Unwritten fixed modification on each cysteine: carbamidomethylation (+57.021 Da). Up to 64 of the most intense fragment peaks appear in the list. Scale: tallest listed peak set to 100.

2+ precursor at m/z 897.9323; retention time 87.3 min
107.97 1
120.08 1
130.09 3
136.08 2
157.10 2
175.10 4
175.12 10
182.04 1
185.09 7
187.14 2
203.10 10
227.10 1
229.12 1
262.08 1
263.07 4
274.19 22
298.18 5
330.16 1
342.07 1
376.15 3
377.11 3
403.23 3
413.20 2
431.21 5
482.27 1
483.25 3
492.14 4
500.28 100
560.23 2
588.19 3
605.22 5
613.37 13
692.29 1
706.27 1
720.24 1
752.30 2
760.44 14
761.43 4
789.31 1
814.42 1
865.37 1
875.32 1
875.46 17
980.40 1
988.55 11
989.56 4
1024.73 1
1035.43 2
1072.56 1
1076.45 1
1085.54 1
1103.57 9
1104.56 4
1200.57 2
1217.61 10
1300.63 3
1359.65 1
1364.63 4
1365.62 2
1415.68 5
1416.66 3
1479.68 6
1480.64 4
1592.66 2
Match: TTLDM[+15.9949]NDLDFIPEVR
Confidence: 99%
Elemental formula: C77H123N19O28S; Backbone bonds with an ion: 13 of 14; Neutral mass: 1793.850 Da; Specificity: one end was not made by the enzyme
Marked peaks:
107.97 1 ?
120.08 1 F immonium
130.09 3 ?
136.08 2 ?
157.10 2 ?
175.10 4 a(2)
175.12 10 y(1)
182.04 1 ?
185.09 7 b(2)-H2O
187.14 2 ?
203.10 10 b(2)
227.10 1 PE internal
229.12 1 LD internal
262.08 1 M[+15.9949]N internal
263.07 4 DM[+15.9949] internal
274.19 22 y(2)
298.18 5 b(3)-H2O
330.16 1 TLD internal
342.07 1 ?
376.15 3 LDM[+15.9949] internal
377.11 3 DM[+15.9949]N internal
403.23 3 y(3)
413.20 2 b(4)-H2O
431.21 5 b(4)
482.27 1 y(4)-H2O
483.25 3 y(4)-NH3
492.14 4 DM[+15.9949]ND internal
500.28 100 y(4)
560.23 2 b(5)-H2O
588.19 3 ?
605.22 5 ?
613.37 13 y(5)
692.29 1 b(6)
706.27 1 ?
720.24 1 ?
752.30 2 ?
760.44 14 y(6)
761.43 4 ?
789.31 1 b(7)-H2O
814.42 1 ?
865.37 1 ?
875.32 1 ?
875.46 17 y(7)
980.40 1 ?
988.55 11 y(8)
989.56 4 ?
1024.73 1 ?
1035.43 2 b(9)
1072.56 1 ?
1076.45 1 ?
1085.54 1 ?
1103.57 9 y(9)
1104.56 4 ?
1200.57 2 ?
1217.61 10 y(10)
1300.63 3 ?
1359.65 1 ?
1364.63 4 ?
1365.62 2 ?
1415.68 5 y(12)-CH4SO
1416.66 3 ?
1479.68 6 y(12)
1480.64 4 ?
1592.66 2 ?

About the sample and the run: The study covers Physcomitrium patens and Arabidopsis thaliana. The protease here was trypsin. Instrument: Q Exactive.